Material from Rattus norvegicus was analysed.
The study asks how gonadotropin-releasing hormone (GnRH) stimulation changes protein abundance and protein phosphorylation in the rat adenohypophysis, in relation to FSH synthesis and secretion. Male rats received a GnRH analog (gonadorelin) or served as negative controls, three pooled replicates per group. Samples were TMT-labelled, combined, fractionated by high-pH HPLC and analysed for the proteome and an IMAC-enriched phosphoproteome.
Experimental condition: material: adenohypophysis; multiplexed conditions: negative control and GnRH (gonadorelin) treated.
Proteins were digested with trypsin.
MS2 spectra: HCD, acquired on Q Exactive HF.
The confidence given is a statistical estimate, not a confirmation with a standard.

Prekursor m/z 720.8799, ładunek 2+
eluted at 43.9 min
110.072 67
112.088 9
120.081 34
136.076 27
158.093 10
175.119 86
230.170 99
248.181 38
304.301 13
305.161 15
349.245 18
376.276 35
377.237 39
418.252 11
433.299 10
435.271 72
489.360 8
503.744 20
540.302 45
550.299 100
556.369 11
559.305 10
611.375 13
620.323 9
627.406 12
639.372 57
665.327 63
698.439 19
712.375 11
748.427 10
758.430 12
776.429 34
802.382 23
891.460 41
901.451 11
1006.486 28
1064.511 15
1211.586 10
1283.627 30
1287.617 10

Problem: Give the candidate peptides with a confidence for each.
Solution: [TMT6plex]-FYVHN[Deamidated]DIFR
How sure: 0.99

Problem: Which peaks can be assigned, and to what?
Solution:
175.119	y1
435.271	y3
550.299	y4
665.327	y5
802.382	y6
901.451	y7
1064.511	y8
377.237	b1
540.302	b2
639.372	b3
776.429	b4
891.460	b5
1006.486	b6
503.744	b6^2
158.093	y1-NH3
305.161	y2-NH3
758.430	b4-H2O
349.245	a1
611.375	a3
712.375	precursor-NH3^2
110.072	immonium H
112.088	immonium R-NH3
120.081	immonium F
136.076	immonium Y
230.170	cleaved tag

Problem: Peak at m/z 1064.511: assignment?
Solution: You are looking at y8 at m/z 1064.511, which corresponds to the last 8 residues (YVHNDIFR), charge 1+.

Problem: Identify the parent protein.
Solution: Ras GTPase-activating protein-binding protein 1 (G3bp1, D3ZYS7), residues 124 to 132.

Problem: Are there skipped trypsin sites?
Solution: No missed cleavages.

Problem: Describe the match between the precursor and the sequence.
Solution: Referenced to the computed m/z of 720.8773, the error is +3.6 ppm.